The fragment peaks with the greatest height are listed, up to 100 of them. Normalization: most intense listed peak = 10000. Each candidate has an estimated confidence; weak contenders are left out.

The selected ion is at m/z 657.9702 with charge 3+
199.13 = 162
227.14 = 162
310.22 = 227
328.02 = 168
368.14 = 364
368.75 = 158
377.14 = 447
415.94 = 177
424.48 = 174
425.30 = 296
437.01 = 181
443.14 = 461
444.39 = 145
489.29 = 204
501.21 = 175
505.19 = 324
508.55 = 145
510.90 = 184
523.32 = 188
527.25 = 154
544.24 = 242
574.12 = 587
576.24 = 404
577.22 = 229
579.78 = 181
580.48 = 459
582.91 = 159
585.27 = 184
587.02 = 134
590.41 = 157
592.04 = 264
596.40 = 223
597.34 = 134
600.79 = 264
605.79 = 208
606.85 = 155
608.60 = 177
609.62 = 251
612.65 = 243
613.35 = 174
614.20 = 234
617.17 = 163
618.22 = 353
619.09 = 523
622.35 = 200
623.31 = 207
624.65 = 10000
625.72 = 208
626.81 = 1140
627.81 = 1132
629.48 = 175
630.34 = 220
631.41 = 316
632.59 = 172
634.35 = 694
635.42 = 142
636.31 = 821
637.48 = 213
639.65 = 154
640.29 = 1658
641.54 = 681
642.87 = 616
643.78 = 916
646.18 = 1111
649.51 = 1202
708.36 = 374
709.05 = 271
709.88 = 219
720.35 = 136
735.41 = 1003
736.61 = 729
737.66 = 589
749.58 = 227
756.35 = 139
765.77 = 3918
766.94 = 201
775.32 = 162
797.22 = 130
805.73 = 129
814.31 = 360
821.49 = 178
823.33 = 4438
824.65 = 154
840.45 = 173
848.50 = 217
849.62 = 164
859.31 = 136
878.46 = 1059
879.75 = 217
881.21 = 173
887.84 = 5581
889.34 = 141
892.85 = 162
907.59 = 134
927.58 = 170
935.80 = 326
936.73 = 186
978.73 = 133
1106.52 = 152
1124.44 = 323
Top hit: TPEDGGYTC[Propionamide]EITEKTTR
Chance of being right: 0.90
Chemical formula: C81H130N22O33S; Theoretical neutral mass: 1970.8891 Da; Error: -0.2 ppm; Share of listed intensity explained: 55%; Bonds covered: 11 of 16; Protein match: Microtubule-associated protein 1B (Map1b, P14873); Location: 1928-1944; Protein's organism: Mus musculus; Order taken from the database: C9-E10, E13-K14, T15-R17
Peak annotations:
- 624.65: y16^3+
- 887.84: y15^2+
- 823.33: y14^2+
- 765.77: y13^2+
- 626.81: y10^2+
- 878.46: y15-H2O^2+
- 735.41: y6
- 634.35: y5
- 443.14: b4
- 377.14: y3
- 576.24: y9^2+
- 708.36: y11^2+
- 1124.44: b10
- 310.22: b3-H2O
- 848.50: y7
- 635.42: y5 isotope

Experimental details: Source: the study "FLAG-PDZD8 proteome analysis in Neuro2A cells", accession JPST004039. Sample origin: Mus musculus. Sample conditions: strain: Neuro2A; material: cells; extract: anti-FLAG immunoprecipitate. Proteins were digested with trypsin. Spectrometer: LTQ Orbitrap. The fragment scans are low resolution (about ±0.5 m/z).